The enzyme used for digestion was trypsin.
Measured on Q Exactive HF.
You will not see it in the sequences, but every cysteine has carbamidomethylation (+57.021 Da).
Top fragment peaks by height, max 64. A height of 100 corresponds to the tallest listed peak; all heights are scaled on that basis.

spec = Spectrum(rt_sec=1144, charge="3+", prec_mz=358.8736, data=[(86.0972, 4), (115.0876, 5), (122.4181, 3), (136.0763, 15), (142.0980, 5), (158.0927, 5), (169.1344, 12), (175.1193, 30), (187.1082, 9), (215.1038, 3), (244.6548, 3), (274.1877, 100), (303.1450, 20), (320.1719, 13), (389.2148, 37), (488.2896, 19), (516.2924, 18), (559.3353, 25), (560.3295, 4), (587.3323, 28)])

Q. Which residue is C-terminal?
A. Arginine, i.e. R.

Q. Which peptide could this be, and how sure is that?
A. YRPVAVDVR
Probability: 0.99

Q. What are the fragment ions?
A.
- y1, 175.1193
- y2, 274.1877
- y3, 389.2148
- b2, 320.1719
- b4, 516.2924
- b5, 587.3323
- y1-NH3, 158.0927
- b2-NH3, 303.1450
- a5, 559.3353
- int VD-CO, 187.1082
- int VD, 215.1038
- imm(Y), 136.0763